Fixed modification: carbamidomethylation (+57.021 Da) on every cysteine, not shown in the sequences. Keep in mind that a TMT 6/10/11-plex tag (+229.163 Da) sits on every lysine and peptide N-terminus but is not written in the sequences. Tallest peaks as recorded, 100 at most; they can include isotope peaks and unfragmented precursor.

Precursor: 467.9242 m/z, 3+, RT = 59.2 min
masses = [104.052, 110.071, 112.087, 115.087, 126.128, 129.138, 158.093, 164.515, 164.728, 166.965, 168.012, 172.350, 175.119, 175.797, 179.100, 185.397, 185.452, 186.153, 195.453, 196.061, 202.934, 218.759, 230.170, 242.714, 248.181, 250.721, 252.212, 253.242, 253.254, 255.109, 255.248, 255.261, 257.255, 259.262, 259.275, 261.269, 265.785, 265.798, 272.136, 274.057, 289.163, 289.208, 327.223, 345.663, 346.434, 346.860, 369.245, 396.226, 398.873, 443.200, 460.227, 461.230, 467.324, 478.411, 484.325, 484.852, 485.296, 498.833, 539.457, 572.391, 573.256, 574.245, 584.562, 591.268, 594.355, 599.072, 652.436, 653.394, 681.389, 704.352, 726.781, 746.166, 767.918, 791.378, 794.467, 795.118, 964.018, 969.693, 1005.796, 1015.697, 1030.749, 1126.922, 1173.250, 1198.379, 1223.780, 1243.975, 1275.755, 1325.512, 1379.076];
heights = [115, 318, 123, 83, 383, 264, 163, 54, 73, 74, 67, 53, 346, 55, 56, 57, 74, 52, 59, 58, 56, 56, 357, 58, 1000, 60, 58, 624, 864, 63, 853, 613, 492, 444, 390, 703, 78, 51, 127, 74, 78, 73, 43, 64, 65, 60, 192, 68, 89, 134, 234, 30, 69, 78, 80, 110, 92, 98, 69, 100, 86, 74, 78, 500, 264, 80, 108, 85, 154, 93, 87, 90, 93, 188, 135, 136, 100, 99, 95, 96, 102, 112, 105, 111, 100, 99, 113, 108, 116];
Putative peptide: RPQSLMGNNR
Certainty: 0.90
Other contenders: n/a
Mods: only the fixed ones
Molecular formula: C54[13C]4H101N20[15N]O17S
Monoisotopic mass: 1400.7510 Da
Mass error: -0.1 ppm
Matched intensity: 25%
Bond coverage: 6 of 9
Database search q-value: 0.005
Organism: Mytilus galloprovincialis
Observed mass: 1400.751 Da
Stretches of unproven order: R1-Q3, G7-N8
Identified fragments: y5 (591.268), reporter (126.128), intact tag (230.170), y1 (175.119), b3-NH3 (594.355), reporter (129.138), y4 (460.227), y7 (791.378), y1-NH3 (158.093), b4-NH3 (681.389), b5-NH3 (794.467), y4-NH3 (443.200), y2-NH3 (272.136), R-NH3 immonium (112.087), M immonium (104.052), y6 (704.352), y2 (289.163), y5-NH3 (574.245), y4+i (461.230)

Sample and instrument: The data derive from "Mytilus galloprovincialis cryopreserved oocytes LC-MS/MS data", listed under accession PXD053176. The sample was taken from Mytilus galloprovincialis. Sample details: material: oocytes; multiplexed conditions: seawater control, DMSO 1.5 M, ethylene glycol 1.5 M, each cryoprotectant with flash freezing or monitored slow freezing; fraction: 8. enzyme=trypsin. Acquired on LTQ Orbitrap Elite.